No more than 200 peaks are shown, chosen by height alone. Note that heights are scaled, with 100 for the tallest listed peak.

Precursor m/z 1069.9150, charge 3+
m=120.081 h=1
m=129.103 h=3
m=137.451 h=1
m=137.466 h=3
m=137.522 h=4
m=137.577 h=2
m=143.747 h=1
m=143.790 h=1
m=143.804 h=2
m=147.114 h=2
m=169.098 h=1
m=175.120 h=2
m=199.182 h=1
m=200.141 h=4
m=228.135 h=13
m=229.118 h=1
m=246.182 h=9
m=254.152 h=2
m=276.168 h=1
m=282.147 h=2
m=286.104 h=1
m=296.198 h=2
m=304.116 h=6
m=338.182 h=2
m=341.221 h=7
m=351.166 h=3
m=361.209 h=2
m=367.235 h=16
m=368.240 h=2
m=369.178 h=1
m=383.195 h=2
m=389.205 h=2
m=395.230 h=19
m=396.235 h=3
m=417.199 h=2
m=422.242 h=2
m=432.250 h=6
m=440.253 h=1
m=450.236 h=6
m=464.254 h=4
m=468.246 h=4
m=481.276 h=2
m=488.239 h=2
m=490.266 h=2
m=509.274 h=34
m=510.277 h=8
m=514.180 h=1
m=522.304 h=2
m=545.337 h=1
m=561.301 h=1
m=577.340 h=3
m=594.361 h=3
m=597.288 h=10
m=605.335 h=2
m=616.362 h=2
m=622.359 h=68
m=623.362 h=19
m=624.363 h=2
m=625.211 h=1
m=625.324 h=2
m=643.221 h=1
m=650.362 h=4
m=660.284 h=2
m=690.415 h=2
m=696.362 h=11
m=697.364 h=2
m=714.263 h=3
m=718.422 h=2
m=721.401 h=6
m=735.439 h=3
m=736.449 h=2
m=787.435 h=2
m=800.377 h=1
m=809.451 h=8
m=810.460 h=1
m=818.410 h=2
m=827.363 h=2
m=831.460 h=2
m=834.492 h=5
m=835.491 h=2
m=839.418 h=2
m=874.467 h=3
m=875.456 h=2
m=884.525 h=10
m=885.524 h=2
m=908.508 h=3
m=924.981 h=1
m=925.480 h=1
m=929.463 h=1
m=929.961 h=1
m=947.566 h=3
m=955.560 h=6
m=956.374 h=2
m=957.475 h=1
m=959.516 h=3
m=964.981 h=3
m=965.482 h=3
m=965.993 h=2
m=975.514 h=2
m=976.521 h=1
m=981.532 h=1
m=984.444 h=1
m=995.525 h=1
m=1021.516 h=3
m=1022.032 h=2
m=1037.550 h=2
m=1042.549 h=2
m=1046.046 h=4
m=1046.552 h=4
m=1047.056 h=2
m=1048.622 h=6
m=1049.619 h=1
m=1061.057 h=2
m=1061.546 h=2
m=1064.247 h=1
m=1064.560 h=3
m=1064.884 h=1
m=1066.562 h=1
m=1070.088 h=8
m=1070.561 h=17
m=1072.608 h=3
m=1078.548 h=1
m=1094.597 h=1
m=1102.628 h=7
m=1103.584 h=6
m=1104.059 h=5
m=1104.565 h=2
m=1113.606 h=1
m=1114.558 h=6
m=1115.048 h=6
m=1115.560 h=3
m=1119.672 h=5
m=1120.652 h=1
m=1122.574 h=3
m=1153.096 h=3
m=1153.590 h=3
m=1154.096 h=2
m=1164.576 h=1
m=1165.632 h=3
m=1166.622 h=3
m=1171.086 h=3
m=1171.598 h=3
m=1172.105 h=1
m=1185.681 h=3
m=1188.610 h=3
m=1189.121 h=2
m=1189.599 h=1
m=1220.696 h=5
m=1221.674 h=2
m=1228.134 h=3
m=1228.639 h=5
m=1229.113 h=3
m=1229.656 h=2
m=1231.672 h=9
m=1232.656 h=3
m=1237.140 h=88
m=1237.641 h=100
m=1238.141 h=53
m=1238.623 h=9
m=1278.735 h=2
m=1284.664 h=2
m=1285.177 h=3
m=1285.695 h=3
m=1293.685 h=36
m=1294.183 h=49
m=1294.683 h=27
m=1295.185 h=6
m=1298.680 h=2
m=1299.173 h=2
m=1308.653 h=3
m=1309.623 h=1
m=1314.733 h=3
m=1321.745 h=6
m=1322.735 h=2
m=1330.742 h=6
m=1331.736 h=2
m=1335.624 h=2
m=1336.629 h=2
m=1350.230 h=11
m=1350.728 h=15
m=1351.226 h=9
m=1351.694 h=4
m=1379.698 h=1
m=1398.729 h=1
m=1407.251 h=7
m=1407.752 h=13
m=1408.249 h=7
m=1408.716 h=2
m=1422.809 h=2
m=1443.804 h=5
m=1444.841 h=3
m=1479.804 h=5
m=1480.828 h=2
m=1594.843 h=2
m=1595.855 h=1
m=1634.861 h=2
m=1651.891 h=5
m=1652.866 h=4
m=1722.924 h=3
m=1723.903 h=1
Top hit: [Gln->pyro-Glu]-QGIINILPAVDELVDRVAGEFTSGNAIADVK (90%)
Mods: cyclisation to pyroglutamate on the N-terminus | Molecular formula: C142H231N37O47 | Theoretical neutral mass: 3206.6823 Da | Cleavages seen: 24 of 30 | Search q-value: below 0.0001 | From protein: Outer membrane protein assembly factor BamA (bamA, Q729H8) | Taxon: Nitratidesulfovibrio vulgaris
Interpreted peaks:
- imm F, 120.081
- y1-18, 129.103
- y1, 147.114
- int. PA, 169.098
- int. IN-28, 200.141
- int. IN, 228.135
- y2, 246.182
- a3, 254.152
- b3, 282.147
- int. IIN, 341.221
- y3, 361.209
- a4, 367.235
- a4 13C, 368.240
- int. PAVD, 383.195
- b4, 395.230
- b4 13C, 396.235
- y4, 432.250
- a5, 481.276
- b5, 509.274
- b5 13C, 510.277
- y5, 545.337
- a6, 594.361
- b6-17, 605.335
- y6, 616.362
- b6, 622.359
- b6 13C, 623.362
- b6 13C2, 624.363
- int. PAVDEL, 625.324
- b7-17, 718.422
- b7, 735.439
- b7 13C, 736.449
- y8, 787.435
- y9, 874.467
- y17^2+, 875.456
- y18^2+, 924.981
- y18^2+ 13C, 925.480
- y10, 975.514
- y10 13C, 976.521
- y19^2+, 981.532
- y20^2+, 1046.046
- y20^2+ 13C, 1046.552
- y20^2+ 13C2, 1047.056
- y11, 1122.574
- y22^2+, 1153.096
- y22^2+ 13C, 1153.590
- y22^2+ 13C2, 1154.096
- y23^2+, 1188.610
- y23^2+ 13C, 1189.121
- y24-18^2+, 1228.134
- y24-17^2+, 1228.639
- y24^2+, 1237.140
- y24^2+ 13C, 1237.641
- y24^2+ 13C2, 1238.141
- y25-18^2+, 1284.664
- y25-18^2+ 13C, 1285.177
- y25^2+, 1293.685
- y25^2+ 13C, 1294.183
- y25^2+ 13C2, 1294.683
- y25^2+ 13C3, 1295.185
- y13, 1308.653
- y26^2+, 1350.230
- y26^2+ 13C, 1350.728
- y26^2+ 13C2, 1351.226
- y14, 1379.698
- y27-17^2+, 1398.729
- y27^2+, 1407.251
- y27^2+ 13C, 1407.752
- y27^2+ 13C2, 1408.249
- y16, 1634.861

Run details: Species in the dataset: Nitratidesulfovibrio vulgaris str. Hildenborough and Methanococcus maripaludis S2. Recorded for this sample: material: whole cells; medium: CCMA medium, anaerobic, 37 °C; time: stationary phase. The protease used was trypsin. The spectra come from Orbitrap Exploris 480, and fragmentation was by HCD.